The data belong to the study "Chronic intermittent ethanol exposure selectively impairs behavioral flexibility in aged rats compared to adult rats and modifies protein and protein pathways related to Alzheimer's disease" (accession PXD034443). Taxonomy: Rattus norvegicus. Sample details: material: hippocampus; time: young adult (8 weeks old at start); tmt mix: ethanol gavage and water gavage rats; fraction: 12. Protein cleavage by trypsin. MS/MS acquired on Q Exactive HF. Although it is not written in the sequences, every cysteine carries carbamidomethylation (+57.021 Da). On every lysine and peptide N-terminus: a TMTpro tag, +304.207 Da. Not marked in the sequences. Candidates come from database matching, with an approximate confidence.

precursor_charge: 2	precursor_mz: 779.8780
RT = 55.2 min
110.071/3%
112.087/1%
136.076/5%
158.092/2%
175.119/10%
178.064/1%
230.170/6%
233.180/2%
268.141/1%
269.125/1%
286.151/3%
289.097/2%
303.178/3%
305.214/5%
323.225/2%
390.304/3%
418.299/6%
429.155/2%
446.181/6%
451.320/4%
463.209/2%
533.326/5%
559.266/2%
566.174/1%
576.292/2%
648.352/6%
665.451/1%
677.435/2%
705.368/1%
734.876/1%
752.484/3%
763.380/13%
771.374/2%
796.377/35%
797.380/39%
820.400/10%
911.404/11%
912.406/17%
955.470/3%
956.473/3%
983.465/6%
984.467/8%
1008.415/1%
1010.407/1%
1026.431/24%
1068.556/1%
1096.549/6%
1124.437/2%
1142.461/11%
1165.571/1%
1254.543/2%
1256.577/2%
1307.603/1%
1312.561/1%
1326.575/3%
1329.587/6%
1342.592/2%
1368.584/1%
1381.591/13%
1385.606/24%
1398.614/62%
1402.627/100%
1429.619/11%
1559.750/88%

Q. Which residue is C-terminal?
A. Arginine, i.e. R.

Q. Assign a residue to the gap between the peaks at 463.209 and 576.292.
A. Gap: 113.083 | Match: leucine or isoleucine (L/I) | Residue mass: 113.084

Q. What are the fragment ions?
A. 175.12 = y1 | 303.18 = y2 | 463.21 = y3 | 576.29 = y4 | 796.38 = y6 | 911.40 = y7 | 1026.43 = y8 | 418.30 = b1 | 533.33 = b2 | 648.35 = b3 | 763.38 = b4 | 820.40 = b5 | 983.47 = b6 | 1096.55 = b7 | 1256.58 = b8 | 158.09 = y1-NH3 | 286.15 = y2-NH3 | 446.18 = y3-NH3 | 559.27 = y4-NH3 | 1008.42 = y8-H2O | 1124.44 = y9-NH3 | 390.30 = a1 | 955.47 = a6 | 1068.56 = a7 | 112.09 = immonium R-NH3 | 136.08 = immonium Y | 305.21 = intact tag | 956.47 = a6 isotope

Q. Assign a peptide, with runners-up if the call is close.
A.
1. IDDDGYLCQR	high

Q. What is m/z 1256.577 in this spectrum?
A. What appears at m/z 1256.577 is b8, namely the first 8 residues (IDDDGYLC), charge 1+.